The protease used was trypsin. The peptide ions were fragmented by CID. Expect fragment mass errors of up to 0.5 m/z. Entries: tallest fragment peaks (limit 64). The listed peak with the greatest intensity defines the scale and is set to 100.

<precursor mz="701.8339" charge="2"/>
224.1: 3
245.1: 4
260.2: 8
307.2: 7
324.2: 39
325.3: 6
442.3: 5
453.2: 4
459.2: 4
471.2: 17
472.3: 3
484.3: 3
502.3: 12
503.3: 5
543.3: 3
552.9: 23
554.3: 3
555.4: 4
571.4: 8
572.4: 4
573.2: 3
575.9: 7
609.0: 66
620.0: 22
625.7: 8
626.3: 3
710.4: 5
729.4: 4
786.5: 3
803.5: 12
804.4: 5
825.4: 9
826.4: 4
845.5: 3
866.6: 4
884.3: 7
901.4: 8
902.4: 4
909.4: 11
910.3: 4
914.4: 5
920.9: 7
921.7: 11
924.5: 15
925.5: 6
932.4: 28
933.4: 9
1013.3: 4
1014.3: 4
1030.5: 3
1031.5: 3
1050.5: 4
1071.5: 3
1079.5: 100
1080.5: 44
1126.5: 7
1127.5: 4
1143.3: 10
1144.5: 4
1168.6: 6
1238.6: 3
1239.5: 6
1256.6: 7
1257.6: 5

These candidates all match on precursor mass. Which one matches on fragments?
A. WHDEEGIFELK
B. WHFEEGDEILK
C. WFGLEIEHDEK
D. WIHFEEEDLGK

The peptide is WHFEEGDEILK (B).

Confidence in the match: 0.99
Explained peaks: 260.2 [y2]; 502.3 [y4]; 803.5 [y7]; 932.4 [y8]; 1079.5 [y9]; 609.0 [y10++]; 324.2 [b2]; 471.2 [b3]; 729.4 [b5]; 901.4 [b7]; 1030.5 [b8]; 1143.3 [b9]; 1256.6 [b10]; 484.3 [y4-H2O]; 914.4 [y8-H2O]; 453.2 [b3-H2O]; 1238.6 [b10-H2O]; 620.0 [b10-H2O++]; 472.3 [b3 iso1]; 503.3 [y4 iso1]; 804.4 [y7 iso1]; 902.4 [b7 iso1]; 933.4 [y8 iso1]; 1080.5 [y9 iso1]; 1144.5 [b9 iso1]; 1257.6 [b10 iso1]